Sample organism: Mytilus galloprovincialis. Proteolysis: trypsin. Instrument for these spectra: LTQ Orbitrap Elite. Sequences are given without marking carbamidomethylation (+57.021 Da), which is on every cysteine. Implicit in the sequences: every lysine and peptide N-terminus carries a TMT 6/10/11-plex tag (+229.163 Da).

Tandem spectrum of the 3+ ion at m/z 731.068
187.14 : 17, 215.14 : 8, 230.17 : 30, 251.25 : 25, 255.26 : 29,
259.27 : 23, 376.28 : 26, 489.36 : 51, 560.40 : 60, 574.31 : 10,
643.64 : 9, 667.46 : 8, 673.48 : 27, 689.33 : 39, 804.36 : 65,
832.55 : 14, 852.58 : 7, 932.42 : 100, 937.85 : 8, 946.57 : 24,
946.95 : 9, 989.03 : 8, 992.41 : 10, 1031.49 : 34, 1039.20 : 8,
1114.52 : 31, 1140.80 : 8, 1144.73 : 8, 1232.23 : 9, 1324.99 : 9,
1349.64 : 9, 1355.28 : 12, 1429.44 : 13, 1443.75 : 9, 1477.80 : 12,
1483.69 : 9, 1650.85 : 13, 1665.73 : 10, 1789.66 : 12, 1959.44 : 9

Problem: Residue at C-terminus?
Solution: K (lysine).

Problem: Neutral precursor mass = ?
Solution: The m/z less the proton mass (1.00728), all multiplied by 3, is 2190.182 Da.

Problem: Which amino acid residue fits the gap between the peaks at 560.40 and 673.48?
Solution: Gap 113.08: leucine or isoleucine (L/I), residue mass 113.08.

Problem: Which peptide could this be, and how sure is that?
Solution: DQTDDQVTIDSALAIK - 0.99

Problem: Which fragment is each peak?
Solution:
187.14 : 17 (int TI-CO), 215.14 : 8 (int TI), 230.17 : 30 (whole tag), 251.25 : 25 (unassigned), 255.26 : 29 (unassigned),
259.27 : 23 (unassigned), 376.28 : 26 (y1), 489.36 : 51 (y2), 560.40 : 60 (y3), 574.31 : 10 (b3),
643.64 : 9 (unassigned), 667.46 : 8 (unassigned), 673.48 : 27 (y4), 689.33 : 39 (b4), 804.36 : 65 (b5),
832.55 : 14 (unassigned), 852.58 : 7 (unassigned), 932.42 : 100 (b6), 937.85 : 8 (unassigned), 946.57 : 24 (y7),
946.95 : 9 (unassigned), 989.03 : 8 (unassigned), 992.41 : 10 (unassigned), 1031.49 : 34 (b7), 1039.20 : 8 (unassigned),
1114.52 : 31 (b8-H2O), 1140.80 : 8 (unassigned), 1144.73 : 8 (unassigned), 1232.23 : 9 (unassigned), 1324.99 : 9 (unassigned),
1349.64 : 9 (unassigned), 1355.28 : 12 (unassigned), 1429.44 : 13 (unassigned), 1443.75 : 9 (unassigned), 1477.80 : 12 (unassigned),
1483.69 : 9 (unassigned), 1650.85 : 13 (unassigned), 1665.73 : 10 (unassigned), 1789.66 : 12 (unassigned), 1959.44 : 9 (unassigned)